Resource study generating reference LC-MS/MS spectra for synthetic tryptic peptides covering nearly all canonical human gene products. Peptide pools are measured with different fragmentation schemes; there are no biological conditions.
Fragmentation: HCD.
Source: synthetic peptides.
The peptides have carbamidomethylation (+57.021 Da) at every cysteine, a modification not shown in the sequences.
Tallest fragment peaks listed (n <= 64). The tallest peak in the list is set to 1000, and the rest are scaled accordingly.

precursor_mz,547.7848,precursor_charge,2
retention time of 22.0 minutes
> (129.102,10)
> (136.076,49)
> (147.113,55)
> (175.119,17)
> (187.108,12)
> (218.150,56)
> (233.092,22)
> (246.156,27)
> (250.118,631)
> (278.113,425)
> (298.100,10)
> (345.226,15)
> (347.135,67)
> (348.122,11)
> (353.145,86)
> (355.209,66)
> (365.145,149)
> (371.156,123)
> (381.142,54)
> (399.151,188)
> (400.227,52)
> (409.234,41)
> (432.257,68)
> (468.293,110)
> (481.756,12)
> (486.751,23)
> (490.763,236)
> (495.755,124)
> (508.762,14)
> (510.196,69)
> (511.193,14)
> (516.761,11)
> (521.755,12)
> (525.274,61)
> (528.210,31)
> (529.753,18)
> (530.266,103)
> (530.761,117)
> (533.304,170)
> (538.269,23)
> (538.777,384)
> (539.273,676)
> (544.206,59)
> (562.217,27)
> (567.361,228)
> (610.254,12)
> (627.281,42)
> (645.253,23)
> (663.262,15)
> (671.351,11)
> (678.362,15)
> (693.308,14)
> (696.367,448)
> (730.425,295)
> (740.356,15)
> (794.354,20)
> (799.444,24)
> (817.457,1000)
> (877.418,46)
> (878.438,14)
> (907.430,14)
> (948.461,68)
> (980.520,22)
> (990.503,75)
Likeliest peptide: NYSYVIHAK [99%]
Mods: none; Elemental formula: C51H75N13O14; Theoretical neutral mass: 1093.5556 Da; Explained intensity: 70%; Bonds covered: 8 of 8; Measured neutral mass: 1093.555 Da; Residues whose order the peaks leave open: none
Annotated peaks:
> (129.102,10) y1-H2O
> (136.076,49) imm. Y
> (147.113,55) y1
> (175.119,17) none
> (187.108,12) none
> (218.150,56) y2
> (233.092,22) none
> (246.156,27) none
> (250.118,631) a2
> (278.113,425) b2
> (298.100,10) none
> (345.226,15) none
> (347.135,67) b3-H2O
> (348.122,11) b3-NH3
> (353.145,86) none
> (355.209,66) y3
> (365.145,149) b3
> (371.156,123) none
> (381.142,54) none
> (399.151,188) none
> (400.227,52) y7-H2O++
> (409.234,41) y7++
> (432.257,68) none
> (468.293,110) y4
> (481.756,12) y8-H2O++
> (486.751,23) none
> (490.763,236) y8++
> (495.755,124) none
> (508.762,14) none
> (510.196,69) b4-H2O
> (511.193,14) none
> (516.761,11) none
> (521.755,12) none
> (525.274,61) none
> (528.210,31) b4
> (529.753,18) none
> (530.266,103) none
> (530.761,117) none
> (533.304,170) none
> (538.269,23) none
> (538.777,384) p-H2O++
> (539.273,676) p-NH3++
> (544.206,59) none
> (562.217,27) none
> (567.361,228) y5
> (610.254,12) b5-NH3
> (627.281,42) b5
> (645.253,23) none
> (663.262,15) none
> (671.351,11) none
> (678.362,15) none
> (693.308,14) none
> (696.367,448) none
> (730.425,295) y6
> (740.356,15) b6
> (794.354,20) none
> (799.444,24) y7-H2O
> (817.457,1000) y7
> (877.418,46) b7
> (878.438,14) none
> (907.430,14) none
> (948.461,68) b8
> (980.520,22) y8
> (990.503,75) none